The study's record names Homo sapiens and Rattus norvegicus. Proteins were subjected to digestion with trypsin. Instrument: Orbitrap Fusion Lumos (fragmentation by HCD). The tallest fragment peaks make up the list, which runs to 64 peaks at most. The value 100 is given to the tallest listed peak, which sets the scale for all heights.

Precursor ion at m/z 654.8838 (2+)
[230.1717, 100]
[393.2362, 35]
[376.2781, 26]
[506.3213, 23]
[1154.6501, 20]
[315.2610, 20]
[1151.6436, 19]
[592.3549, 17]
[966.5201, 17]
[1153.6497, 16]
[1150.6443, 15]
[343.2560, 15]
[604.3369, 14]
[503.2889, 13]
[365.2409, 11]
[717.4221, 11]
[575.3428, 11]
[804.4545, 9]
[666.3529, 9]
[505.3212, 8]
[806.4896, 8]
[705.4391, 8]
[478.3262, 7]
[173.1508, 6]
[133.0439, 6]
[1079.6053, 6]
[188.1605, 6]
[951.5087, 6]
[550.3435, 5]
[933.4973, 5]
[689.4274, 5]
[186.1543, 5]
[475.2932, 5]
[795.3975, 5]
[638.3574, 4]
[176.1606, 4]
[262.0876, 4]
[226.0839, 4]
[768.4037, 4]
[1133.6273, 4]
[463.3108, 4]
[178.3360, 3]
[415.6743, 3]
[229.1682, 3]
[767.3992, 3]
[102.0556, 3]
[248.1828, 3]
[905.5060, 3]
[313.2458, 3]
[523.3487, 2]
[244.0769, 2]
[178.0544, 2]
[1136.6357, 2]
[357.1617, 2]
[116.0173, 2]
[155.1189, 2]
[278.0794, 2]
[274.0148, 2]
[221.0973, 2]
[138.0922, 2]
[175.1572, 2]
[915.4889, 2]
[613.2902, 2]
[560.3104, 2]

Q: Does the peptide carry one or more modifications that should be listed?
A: Yes, specifically a TMT 6/10/11-plex tag on the N-terminus, carbamidomethylation on C2 and a TMT 6/10/11-plex tag on K7.

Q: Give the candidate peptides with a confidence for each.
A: (tmt)-IC(cam)TLSEK(tmt)
Match probability: 0.99

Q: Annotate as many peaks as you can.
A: 102.0556 (immonium E), 133.0439 (immonium C(cam)), 230.1717 (intact tag), 315.2610 (a1), 343.2560 (b1), 376.2781 (y1), 475.2932 (a2), 503.2889 (b2), 505.3212 (y2), 592.3549 (y3), 604.3369 (b3), 689.4274 (a4), 705.4391 (y4), 717.4221 (b4), 804.4545 (b5), 806.4896 (y5), 905.5060 (a6), 915.4889 (b6-H2O), 933.4973 (b6), 966.5201 (y6)

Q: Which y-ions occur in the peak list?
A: y1, y2, y3, y4, y5 and y6.

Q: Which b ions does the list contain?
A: b1, b2, b3, b4, b5 and b6.